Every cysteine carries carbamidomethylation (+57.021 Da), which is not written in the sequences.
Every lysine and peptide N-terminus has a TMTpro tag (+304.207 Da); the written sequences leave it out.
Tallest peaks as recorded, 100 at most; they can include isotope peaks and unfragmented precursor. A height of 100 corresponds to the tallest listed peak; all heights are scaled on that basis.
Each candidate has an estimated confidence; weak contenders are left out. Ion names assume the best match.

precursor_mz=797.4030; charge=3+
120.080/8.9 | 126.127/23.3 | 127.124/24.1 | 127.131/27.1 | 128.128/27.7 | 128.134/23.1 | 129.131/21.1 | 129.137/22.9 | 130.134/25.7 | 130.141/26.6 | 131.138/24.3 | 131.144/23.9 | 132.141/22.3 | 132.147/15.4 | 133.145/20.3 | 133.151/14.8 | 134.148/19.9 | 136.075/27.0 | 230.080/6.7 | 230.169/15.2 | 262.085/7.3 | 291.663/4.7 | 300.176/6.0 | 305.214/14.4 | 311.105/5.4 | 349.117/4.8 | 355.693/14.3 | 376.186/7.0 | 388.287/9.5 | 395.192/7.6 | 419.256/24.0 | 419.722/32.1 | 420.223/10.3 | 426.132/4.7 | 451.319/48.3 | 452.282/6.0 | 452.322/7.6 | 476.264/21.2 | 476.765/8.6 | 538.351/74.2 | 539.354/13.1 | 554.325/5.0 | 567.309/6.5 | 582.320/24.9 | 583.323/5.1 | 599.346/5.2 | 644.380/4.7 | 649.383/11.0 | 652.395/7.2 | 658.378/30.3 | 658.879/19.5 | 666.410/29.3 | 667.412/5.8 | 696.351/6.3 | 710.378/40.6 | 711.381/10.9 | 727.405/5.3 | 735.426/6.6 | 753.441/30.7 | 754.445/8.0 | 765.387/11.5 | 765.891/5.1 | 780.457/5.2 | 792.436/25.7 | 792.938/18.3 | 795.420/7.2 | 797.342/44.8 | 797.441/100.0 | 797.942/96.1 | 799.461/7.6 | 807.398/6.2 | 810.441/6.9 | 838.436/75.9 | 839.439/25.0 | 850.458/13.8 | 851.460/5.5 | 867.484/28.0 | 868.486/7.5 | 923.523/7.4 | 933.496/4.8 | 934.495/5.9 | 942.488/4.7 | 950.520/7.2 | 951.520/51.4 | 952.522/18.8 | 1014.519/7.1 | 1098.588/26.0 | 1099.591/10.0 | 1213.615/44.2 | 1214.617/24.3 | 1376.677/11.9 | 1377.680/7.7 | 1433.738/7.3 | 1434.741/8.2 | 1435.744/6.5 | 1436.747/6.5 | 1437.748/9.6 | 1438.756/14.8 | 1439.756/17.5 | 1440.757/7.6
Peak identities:
451.319	y1
538.351	y2
666.410	y3
753.441	y4
867.484	y5
1014.519	y6
419.256	b1
582.320	b2
710.378	b3
838.436	b4
951.520	b5
1098.588	b6
1213.615	b7
1376.677	b8
649.383	y3-NH3
735.426	y4-H2O
850.458	y5-NH3
950.520	y6-CH4SO
934.495	b5-NH3
554.325	a2
810.441	a4
923.523	a5
262.085	int M(ox)N
311.105	int YM(ox)
349.117	int M(ox)NS
376.186	int LFD
426.132	int DYM(ox)
120.080	imm F
136.075	imm Y
305.214	intact tag
126.127	tag reporter
127.124	tag reporter
127.131	tag reporter
128.128	tag reporter
128.134	tag reporter
129.131	tag reporter
129.137	tag reporter
130.134	tag reporter
130.141	tag reporter
131.138	tag reporter
131.144	tag reporter
132.141	tag reporter
132.147	tag reporter
133.145	tag reporter
133.151	tag reporter
134.148	tag reporter
452.322	y1 iso1
539.354	y2 iso1
583.323	b2 iso1
667.412	y3 iso1
711.381	b3 iso1
754.445	y4 iso1
839.439	b4 iso1
851.460	y5-NH3 iso1
868.486	y5 iso1
952.522	b5 iso1
1099.591	b6 iso1
1214.617	b7 iso1
1377.680	b8 iso1
Proposed peptides:
1. NYQQLFDYM(ox)NSQSK (confidence 99%)
Molecular formula: C93[13C]14H162N22[15N]4O33S
Calculated monoisotopic mass: 2389.1869 Da
Precursor error: +0.1 ppm
Matched intensity: 65%
Bond coverage: 13 of 13
Source protein: Alpha-mannosidase 2 (MAN2A1, Q16706)
Taxon: Homo sapiens
Neutral mass: 2389.187 Da
Order taken from the database: none

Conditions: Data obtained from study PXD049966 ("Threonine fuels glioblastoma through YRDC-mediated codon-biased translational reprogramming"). Taxon: Homo sapiens. Conditions of this sample: strain: GSC456; material: glioblastoma stem cells; health: glioblastoma; fraction: 04. Digestion protease: trypsin. The fragmentation method was HCD, and the measurements were made on Orbitrap Fusion Lumos.